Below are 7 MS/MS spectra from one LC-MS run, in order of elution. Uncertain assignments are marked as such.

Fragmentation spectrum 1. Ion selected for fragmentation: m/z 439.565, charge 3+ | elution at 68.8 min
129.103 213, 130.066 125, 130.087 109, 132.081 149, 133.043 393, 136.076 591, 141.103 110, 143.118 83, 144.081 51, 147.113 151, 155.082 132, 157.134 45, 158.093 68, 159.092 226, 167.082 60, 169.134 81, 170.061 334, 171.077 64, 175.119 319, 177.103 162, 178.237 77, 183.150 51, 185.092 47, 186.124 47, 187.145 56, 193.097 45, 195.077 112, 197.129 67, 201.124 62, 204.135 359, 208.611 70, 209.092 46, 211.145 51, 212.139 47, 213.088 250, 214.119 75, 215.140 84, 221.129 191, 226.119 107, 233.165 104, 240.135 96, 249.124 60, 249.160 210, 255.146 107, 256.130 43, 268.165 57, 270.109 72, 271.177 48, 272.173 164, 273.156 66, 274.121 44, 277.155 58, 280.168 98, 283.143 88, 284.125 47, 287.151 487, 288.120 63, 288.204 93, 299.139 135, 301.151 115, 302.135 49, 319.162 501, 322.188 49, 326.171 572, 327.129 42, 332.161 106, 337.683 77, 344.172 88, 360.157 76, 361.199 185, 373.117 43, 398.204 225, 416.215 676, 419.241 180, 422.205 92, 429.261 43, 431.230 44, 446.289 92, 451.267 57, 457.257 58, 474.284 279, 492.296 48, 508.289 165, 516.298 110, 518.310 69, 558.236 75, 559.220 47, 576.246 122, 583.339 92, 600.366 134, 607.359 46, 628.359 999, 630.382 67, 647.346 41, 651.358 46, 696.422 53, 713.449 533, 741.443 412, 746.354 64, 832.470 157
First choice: [Carbamidomethyl]-FRIPGLC[Carbamidomethyl]PDGK
Match confidence: 0.70
What each peak is:
628.359 b5
416.215 y4
713.449 a6
319.162 y3
741.443 b6
133.043 Imm-C(cam)
204.135 y2
474.284 b3
398.204 y4-18
129.103 y1-18
361.199 b2
177.103 a1
147.113 y1
600.366 a5
576.246 y5
301.151 y3-18
130.087 y1-17
446.289 a3
422.205 y8^2
344.172 b2-17
558.236 y5-18
270.109 internal PDG
208.611 y4^2
746.354 y7
457.257 b3-17
268.165 internal IPG
302.135 y3-17
559.220 y5-17
186.124 y2-18
373.117 internal C[Carbamidomethyl]PD

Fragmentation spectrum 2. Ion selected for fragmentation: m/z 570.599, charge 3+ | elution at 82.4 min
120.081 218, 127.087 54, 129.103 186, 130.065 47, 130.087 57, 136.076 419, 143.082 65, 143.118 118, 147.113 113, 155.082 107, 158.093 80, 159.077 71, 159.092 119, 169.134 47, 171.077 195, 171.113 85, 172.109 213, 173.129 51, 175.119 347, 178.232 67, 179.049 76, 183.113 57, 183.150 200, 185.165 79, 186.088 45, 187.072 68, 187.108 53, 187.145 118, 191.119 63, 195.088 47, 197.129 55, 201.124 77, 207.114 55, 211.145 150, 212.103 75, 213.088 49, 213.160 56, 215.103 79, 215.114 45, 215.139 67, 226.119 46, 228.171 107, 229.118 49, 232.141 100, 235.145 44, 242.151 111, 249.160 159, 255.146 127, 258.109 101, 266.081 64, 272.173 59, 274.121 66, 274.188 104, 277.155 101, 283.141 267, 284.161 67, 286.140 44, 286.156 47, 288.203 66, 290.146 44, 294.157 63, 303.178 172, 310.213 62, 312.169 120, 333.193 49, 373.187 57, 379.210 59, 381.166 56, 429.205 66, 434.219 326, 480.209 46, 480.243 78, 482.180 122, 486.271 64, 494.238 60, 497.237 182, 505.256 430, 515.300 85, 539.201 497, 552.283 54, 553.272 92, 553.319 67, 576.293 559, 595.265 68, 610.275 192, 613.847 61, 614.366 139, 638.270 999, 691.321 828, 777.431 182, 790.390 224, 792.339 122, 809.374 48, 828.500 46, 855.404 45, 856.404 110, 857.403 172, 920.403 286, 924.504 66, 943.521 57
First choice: [Carbamyl]-DWHGVPGQVDAAMAGR
Match confidence: 0.85
Explained intensity: 53%; Backbone bonds with an ion: 12 of 15; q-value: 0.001; Protein's organism: Homo sapiens
What each peak is:
638.270 b5
691.321 y7
576.293 y6
539.201 b4
505.256 y5
175.119 y1
434.219 y4
920.403 b8
283.141 internal PGQ
790.390 y8
610.275 a5
497.237 internal PGQVD
303.178 y3
792.339 b7
482.180 b3
159.092 Imm-W
155.082 internal PG
258.109 internal DAA
232.141 y2
158.093 y1-17
215.103 internal VD
159.077 internal DA-28
187.072 internal DA
274.121 internal AAM
143.082 internal AA
294.157 internal HGV
381.166 internal WHG
197.129 internal VP
127.087 internal PG-28
187.108 internal VD-28
195.088 internal HG
169.134 internal VP-28
215.114 y2-17
186.088 internal GQ
286.140 internal VDA

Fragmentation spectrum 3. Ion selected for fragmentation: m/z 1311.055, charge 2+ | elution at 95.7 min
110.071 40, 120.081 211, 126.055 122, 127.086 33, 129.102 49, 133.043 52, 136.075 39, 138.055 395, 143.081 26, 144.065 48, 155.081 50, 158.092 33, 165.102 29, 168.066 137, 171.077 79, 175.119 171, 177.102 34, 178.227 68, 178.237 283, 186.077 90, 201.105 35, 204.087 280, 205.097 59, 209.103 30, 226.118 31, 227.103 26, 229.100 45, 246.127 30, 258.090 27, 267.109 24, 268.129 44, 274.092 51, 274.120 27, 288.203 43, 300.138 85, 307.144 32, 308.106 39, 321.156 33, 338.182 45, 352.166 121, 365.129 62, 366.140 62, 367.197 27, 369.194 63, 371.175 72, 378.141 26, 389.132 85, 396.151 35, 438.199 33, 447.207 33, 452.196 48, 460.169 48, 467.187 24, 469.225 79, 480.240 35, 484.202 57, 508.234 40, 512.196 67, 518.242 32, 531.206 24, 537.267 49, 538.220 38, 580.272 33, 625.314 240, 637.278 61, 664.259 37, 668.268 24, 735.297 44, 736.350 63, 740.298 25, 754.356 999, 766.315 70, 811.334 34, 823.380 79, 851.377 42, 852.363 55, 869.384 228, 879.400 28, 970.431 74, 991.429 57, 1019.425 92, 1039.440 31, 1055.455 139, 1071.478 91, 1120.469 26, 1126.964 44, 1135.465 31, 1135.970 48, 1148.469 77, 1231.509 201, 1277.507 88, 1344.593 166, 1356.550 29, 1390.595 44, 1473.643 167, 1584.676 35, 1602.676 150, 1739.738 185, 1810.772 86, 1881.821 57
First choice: FGFC[Carbamidomethyl]PMAAHEEIC[Carbamidomethyl]TTN[Deamidated]EGVMYR
Match confidence: 0.99
Explained intensity: 66%; Backbone bonds with an ion: 18 of 21; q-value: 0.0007; Protein's organism: Homo sapiens
What each peak is:
754.356 y6
625.314 y5
869.384 y7
120.081 Imm-F
1231.509 y10
1739.738 y14
175.119 y1
1473.643 y12
1344.593 y11
1602.676 y13
1055.455 y18^2
352.166 b3
1019.425 b9
1071.478 y9
1277.507 b11
1810.772 y15
300.138 internal PMA
389.132 internal C[Carbamidomethyl]PM
469.225 y3
1148.469 b10
970.431 y8
371.175 internal PMAA
512.196 b4
736.350 y6-18
365.129 internal GFC[Carbamidomethyl]
637.278 internal PMAAHE
205.097 b2
484.202 a4
991.429 a9
1881.821 y16
852.363 y7-17
133.043 Imm-C(cam)
460.169 internal C[Carbamidomethyl]PMA
452.196 y3-17
1135.970 y19^2 isotope
229.100 internal PM
338.182 y2
1390.595 b12
1126.964 y19-17^2
851.377 y7-18
508.234 internal PMAAH
110.071 Imm-H
308.106 internal FC[Carbamidomethyl]
136.075 Imm-Y
1584.676 y13-18
396.151 internal HEE
201.105 internal PM-28
811.334 b7
177.102 a2
158.092 y1-17
321.156 y2-17
1135.465 y19^2
209.103 internal AH
258.090 internal C[Carbamidomethyl]P
143.081 internal AA
378.141 internal HEE-18
1120.469 a10
267.109 internal HE
467.187 internal AHEE

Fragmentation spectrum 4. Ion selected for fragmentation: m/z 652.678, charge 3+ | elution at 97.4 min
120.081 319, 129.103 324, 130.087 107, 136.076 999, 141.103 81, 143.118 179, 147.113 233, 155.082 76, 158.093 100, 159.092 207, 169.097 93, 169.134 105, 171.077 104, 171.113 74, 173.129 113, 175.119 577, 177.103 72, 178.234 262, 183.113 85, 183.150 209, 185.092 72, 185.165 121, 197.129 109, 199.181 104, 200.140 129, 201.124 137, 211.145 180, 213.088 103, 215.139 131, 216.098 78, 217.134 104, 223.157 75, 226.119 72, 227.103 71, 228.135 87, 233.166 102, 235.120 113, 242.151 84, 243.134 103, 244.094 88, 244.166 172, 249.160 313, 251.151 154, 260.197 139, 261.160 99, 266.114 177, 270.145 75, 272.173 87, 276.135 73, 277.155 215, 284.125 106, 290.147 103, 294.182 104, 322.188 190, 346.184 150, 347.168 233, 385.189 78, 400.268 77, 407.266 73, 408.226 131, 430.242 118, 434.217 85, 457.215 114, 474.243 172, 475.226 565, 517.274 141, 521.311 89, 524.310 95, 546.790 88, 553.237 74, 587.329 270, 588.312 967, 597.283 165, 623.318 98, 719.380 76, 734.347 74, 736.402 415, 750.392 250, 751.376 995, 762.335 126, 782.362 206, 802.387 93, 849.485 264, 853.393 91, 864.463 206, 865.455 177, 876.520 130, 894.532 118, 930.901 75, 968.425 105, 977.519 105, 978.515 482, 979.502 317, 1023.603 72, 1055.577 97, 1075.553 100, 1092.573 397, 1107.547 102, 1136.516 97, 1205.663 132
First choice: IPPVNTNLENLYLQGN[Deamidated]R
Match confidence: 0.90
Other contenders: IPPVNTNLENLYLQ[Deamidated]GNR (confidence 0.05)
Explained intensity: 53%; Backbone bonds with an ion: 12 of 16; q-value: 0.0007; Protein's organism: Homo sapiens
What each peak is (best match):
136.076 Imm-Y
751.376 y6
588.312 y5
175.119 y1
475.226 y4
978.515 precursor^2
736.402 b7
1092.573 b10
249.160 internal LY-28
849.485 b8
347.168 y3
277.155 internal LY
183.150 a2
864.463 y7
211.145 b2
1205.663 b11
215.139 internal LE-28
408.226 internal PPVN
200.140 internal NL-28
457.215 y4-18
197.129 internal PV
169.134 internal PV-28
294.182 internal PPV
290.147 y2
243.134 internal LE
1107.547 y9
1075.553 b10-17
158.093 y1-17
623.318 internal PPVNTN
521.311 b5
244.094 internal EN
228.135 internal NL
242.151 internal LQ
216.098 internal NT
719.380 b7-17
734.347 y6-17
407.266 b4

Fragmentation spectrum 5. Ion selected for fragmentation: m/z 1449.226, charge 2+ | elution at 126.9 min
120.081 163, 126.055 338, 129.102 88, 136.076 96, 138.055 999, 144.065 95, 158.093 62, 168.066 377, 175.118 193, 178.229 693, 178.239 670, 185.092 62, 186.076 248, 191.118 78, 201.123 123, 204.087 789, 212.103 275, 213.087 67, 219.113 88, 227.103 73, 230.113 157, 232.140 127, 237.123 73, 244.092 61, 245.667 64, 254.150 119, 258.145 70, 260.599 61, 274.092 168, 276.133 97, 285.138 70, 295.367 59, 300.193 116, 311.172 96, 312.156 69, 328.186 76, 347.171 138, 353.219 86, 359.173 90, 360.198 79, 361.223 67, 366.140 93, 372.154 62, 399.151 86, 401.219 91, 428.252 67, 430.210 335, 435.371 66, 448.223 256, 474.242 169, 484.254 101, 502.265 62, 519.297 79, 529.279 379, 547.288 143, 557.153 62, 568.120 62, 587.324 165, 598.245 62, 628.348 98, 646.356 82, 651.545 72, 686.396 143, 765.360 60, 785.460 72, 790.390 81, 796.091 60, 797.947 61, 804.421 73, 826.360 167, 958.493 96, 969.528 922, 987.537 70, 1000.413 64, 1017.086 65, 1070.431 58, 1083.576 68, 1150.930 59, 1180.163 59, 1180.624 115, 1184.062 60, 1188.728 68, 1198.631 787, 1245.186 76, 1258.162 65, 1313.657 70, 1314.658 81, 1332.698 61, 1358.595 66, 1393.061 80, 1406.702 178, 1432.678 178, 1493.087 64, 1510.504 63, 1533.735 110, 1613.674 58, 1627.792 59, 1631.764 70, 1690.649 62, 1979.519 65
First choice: AFQTVVLDPEGDAQIDPNW[Oxidation]VVLNQGR
Match confidence: 0.70
Other contenders: AFQTVVLDPEGDAQIDP[Oxidation]NWVVLNQGR (confidence 0.05)
What each peak is (best match):
1198.631 y10
529.279 b5-18
430.210 b4-18
448.223 b4
175.118 y1
474.242 y4
587.324 y5
120.081 Imm-F
547.288 b5
686.396 y6
347.171 b3
232.140 y2
300.193 internal TVV
628.348 b6-18
401.219 internal W[Oxidation]VV
219.113 b2
399.151 internal DPEG
646.356 b6
1314.658 y11 isotope
360.198 y3
191.118 a2
328.186 internal VLD
804.421 y14-18^2
785.460 y7
987.537 y8
1313.657 y11
428.252 internal QTVV
372.154 internal GDAQ
158.093 y1-17
598.245 internal PEGDAQ
244.092 internal GDA

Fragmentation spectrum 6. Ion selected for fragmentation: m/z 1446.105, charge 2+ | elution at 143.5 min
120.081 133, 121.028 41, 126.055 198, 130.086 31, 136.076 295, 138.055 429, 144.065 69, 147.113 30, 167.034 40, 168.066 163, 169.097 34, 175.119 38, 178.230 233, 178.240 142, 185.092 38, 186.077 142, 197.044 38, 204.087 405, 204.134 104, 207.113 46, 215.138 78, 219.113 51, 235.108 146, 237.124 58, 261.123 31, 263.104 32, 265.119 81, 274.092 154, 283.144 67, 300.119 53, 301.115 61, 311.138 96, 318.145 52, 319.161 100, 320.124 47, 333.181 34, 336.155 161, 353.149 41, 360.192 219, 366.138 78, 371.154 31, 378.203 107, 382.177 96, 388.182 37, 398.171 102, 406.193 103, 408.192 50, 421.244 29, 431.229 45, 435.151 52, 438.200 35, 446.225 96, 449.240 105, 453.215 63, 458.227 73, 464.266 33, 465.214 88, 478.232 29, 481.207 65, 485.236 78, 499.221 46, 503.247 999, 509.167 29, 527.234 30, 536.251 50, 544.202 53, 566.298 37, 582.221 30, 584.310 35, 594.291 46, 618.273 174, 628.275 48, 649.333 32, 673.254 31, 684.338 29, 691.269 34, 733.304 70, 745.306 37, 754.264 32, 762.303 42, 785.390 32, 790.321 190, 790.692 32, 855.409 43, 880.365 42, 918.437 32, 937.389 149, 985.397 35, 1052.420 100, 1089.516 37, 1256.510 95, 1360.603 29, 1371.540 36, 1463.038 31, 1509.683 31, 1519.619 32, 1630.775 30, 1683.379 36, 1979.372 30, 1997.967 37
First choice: LTYAYFAGGDAGDAFDGFDFGDDPSD[Carbamidomethyl]K
Match confidence: 0.75
What each peak is:
503.247 y4
136.076 Imm-Y
360.192 b3-18
790.321 y7
618.273 y5
336.155 internal TYA
937.389 y8
120.081 Imm-F
378.203 b3
449.240 b4
406.193 y3
398.171 internal YAY
319.161 y2
1052.420 y9
382.177 internal AYF
1256.510 y11
215.138 b2
485.236 y4-18
733.304 y6
453.215 internal AYFA
301.115 internal AGGD
300.119 internal DPS
318.145 internal TYA-18
435.151 internal DGFD
320.124 internal FDG
499.221 internal TYAY
594.291 b5-18
431.229 b4-18
388.182 y3-18
1371.540 y12
130.086 y1-17
147.113 y1
421.244 a4

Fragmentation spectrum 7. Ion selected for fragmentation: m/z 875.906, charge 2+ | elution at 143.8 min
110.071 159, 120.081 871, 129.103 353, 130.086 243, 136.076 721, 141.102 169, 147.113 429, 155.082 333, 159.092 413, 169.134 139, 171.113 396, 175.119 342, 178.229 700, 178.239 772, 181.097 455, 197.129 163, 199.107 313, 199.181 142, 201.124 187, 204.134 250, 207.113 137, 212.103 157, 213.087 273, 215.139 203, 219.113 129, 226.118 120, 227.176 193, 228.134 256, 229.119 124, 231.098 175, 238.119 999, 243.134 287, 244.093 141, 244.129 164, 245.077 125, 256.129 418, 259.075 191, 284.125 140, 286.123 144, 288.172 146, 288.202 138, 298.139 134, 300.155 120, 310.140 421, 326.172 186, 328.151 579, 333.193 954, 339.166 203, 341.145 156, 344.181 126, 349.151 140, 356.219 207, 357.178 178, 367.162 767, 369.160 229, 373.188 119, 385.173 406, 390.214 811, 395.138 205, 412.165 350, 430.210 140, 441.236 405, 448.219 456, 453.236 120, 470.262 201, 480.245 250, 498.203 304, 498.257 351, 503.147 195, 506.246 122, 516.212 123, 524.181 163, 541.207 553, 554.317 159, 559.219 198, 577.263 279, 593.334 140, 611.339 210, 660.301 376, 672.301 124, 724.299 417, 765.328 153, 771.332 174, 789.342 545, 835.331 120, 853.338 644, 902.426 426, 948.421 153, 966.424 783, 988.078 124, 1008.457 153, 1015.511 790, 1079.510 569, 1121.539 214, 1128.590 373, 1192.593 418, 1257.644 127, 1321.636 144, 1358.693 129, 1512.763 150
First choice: [Carbamyl]-MGPTELLIEM[Oxidation]EDWK
Match confidence: 0.75
What each peak is:
238.119 internal GPT-18
333.193 y2
1015.511 y8-64
966.424 y7
853.338 y6
328.151 internal PTE
1079.510 y8
541.207 b5-18
789.342 y6-64
448.219 y3
147.113 y1
902.426 y7-64
310.140 internal PTE-18
256.129 internal GPT
1192.593 y9
724.299 y5
159.092 Imm-W
385.173 internal GPTE
441.236 internal PTEL
660.301 y5-64
1128.590 y9-64
129.103 y1-18
412.165 b4-18
577.263 y4
130.086 y1-17
356.219 internal ELL
559.219 b5
326.172 internal TEL-18
554.317 internal PTELL
948.421 y7-18
1512.763 y13-64
1321.636 y10
430.210 y3-18
1358.693 y11-64
1257.644 y10-64
344.181 internal TEL
672.301 b6
835.331 y6-18

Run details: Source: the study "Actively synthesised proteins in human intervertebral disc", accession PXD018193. The specimen is from Homo sapiens. Sample details: material: nucleus pulposus; treatment: ex vivo explant culture with heavy arginine and lysine in hypoxia (1% oxygen); time: 7 days; medium: arginine- and lysine-free alpha-MEM with 10% dialysed FBS, Arg6 and Lys4. Protease: trypsin. The instrument in this experiment was Orbitrap Fusion Lumos; ions were fragmented by HCD.